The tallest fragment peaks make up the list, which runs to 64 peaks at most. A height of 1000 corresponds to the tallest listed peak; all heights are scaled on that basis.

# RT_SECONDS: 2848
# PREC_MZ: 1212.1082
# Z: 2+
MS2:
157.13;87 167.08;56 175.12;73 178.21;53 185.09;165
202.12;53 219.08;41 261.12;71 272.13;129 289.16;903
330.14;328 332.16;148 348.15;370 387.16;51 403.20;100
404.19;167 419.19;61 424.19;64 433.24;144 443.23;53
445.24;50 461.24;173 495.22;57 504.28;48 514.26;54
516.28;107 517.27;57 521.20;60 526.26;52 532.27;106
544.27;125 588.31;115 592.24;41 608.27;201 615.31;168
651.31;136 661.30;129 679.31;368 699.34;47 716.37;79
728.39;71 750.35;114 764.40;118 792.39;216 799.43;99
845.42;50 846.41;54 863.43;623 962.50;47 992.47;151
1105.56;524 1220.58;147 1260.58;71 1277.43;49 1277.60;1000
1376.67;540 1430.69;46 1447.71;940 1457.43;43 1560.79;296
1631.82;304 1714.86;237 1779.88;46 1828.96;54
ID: AIPSYLM[Oxidation]AIAVGDIEFQAIDNR
Confidence: highly likely
Other possibilities: nothing close
Elemental formula: C108H171N27O34S; Precursor error: -7.6 ppm; Explained intensity: 86%; Bond coverage: 16 of 21; From protein: Aminopeptidase N (Fjoh_1551, A5FJN6); Organism: Flavobacterium johnsoniae; Neutral mass: 2422.202 Da; Order not shown by the fragments: A1-Y5, L6-M7
Identified fragments: 175.12 y1 | 289.16 y2 | 404.19 y3 | 517.27 y4 | 588.31 y5 | 716.37 y6 | 992.47 y8 | 1105.56 y9 | 1220.58 y10 | 1277.60 y11 | 1376.67 y12 | 1447.71 y13 | 1631.82 y15 | 532.27 b5 | 792.39 b7 | 863.43 b8 | 1560.79 b15 | 272.13 y2-NH3 | 387.16 y3-NH3 | 699.34 y6-NH3 | 846.41 y7-NH3 | 1260.58 y11-NH3 | 1430.69 y13-NH3 | 1714.86 y16-CH4SO | 514.26 b5-H2O | 728.39 b7-CH4SO | 799.43 b8-CH4SO | 845.42 b8-H2O | 157.13 a2 | 504.28 a5 | 764.40 a7 | 167.08 PS-H2O internal | 185.09 PS internal | 219.08 M[Oxidation]A internal | 261.12 LM[Oxidation] internal | 330.14 PSY-H2O internal | 332.16 LM[Oxidation]A internal | 348.15 PSY internal | 403.20 M[Oxidation]AIA internal | 424.19 YLM[Oxidation] internal | 445.24 LM[Oxidation]AI internal | 461.24 IPSY internal | 495.22 YLM[Oxidation]A internal | 608.27 PSYLM[Oxidation] internal | 679.31 PSYLM[Oxidation]A internal

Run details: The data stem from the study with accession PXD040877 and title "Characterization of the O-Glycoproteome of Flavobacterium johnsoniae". The sample under study is from Flavobacterium johnsoniae UW101. Sample conditions: strain: UW101; material: soluble fraction; extract: SDS-PAGE gel bands, trypsin digest. Protease: trypsin. Run on Orbitrap Fusion Lumos.